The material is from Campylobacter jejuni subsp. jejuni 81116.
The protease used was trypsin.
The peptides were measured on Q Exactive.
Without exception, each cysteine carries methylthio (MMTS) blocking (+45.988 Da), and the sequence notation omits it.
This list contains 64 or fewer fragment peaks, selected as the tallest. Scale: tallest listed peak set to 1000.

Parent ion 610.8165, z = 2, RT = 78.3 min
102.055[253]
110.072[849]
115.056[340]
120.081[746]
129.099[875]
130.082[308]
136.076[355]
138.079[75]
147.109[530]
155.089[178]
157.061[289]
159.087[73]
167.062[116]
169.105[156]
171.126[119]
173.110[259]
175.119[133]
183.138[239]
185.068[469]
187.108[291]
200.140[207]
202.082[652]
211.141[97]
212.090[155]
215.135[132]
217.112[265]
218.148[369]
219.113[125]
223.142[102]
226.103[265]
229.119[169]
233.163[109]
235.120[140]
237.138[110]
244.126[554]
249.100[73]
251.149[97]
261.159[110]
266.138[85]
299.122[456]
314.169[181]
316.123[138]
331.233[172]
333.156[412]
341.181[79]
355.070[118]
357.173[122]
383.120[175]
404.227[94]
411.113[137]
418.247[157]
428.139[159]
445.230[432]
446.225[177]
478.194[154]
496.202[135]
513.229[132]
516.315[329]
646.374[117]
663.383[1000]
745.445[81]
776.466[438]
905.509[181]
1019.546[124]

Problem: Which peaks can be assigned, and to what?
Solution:
y2 +AK: 218.148
y3 +I: 331.233
y5 +AN: 516.315
y6 +F: 663.383
y7 +I: 776.466
y8 +E: 905.509
y9 +N: 1019.546
b2 +SN: 202.082
b3 +N: 316.123
y2-H2O: 200.140
b4-NH3: 428.139
FAN internal: 333.156
Imm-E: 102.055
Imm-F: 120.081

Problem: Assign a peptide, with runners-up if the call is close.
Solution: SNNEIFANIAK
Chance of being right: 0.99

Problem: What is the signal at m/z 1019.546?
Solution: Identity of m/z 1019.546: y9 - the last 9 residues (NEIFANIAK), charge 1+.

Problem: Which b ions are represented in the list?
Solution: b2 and b3.